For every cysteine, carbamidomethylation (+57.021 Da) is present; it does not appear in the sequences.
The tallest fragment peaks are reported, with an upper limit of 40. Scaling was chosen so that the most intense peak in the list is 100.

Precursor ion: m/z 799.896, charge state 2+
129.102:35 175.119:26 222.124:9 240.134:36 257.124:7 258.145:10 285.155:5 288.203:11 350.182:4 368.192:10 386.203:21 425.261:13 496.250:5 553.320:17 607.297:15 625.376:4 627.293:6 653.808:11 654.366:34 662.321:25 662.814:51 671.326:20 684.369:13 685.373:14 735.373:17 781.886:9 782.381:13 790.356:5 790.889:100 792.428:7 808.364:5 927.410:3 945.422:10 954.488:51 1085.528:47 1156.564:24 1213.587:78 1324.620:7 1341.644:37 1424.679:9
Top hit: EKQGAMYHTQHLR
Chance of being right: 99%
Competing matches: none close
Theoretical neutral mass: 1597.7783 Da; Intensity explained: 85%; Backbone bonds with an ion: 12 of 12; Source protein: Tensin-1 (TNS1, Q9HBL0); Protein positions: 577-589; Measured neutral mass: 1597.777 Da; Order not shown by the fragments: none
Interpreted peaks:
129.102 35 ?
175.119 26 y1
222.124 9 ?
240.134 36 b2-H2O
257.124 7 int QGA
258.145 10 b2
285.155 5 ?
288.203 11 y2
350.182 4 ?
368.192 10 b3-H2O
386.203 21 b3
425.261 13 y3
496.250 5 b5-H2O
553.320 17 y4
607.297 15 y10 2+
625.376 4 ?
627.293 6 b6-H2O
653.808 11 ?
654.366 34 y5
662.321 25 y11-H2O 2+
662.814 51 y11-NH3 2+
671.326 20 y11 2+
684.369 13 ?
685.373 14 ?
735.373 17 y12 2+
781.886 9 ?
782.381 13 ?
790.356 5 b7-H2O
790.889 100 precursor-H2O 2+
792.428 7 ?
808.364 5 b7
927.410 3 b8-H2O
945.422 10 b8
954.488 51 y7
1085.528 47 y8
1156.564 24 y9
1213.587 78 y10
1324.620 7 y11-NH3
1341.644 37 y11
1424.679 9 b12

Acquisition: The sample material stems from Homo sapiens. Experimental condition: material: right atrium biopsy; clinical group: mitral valve regurgitation; fraction: 5. Cleavage enzyme: trypsin. The peptide ions were fragmented by HCD; the mass spectrometer was Q Exactive.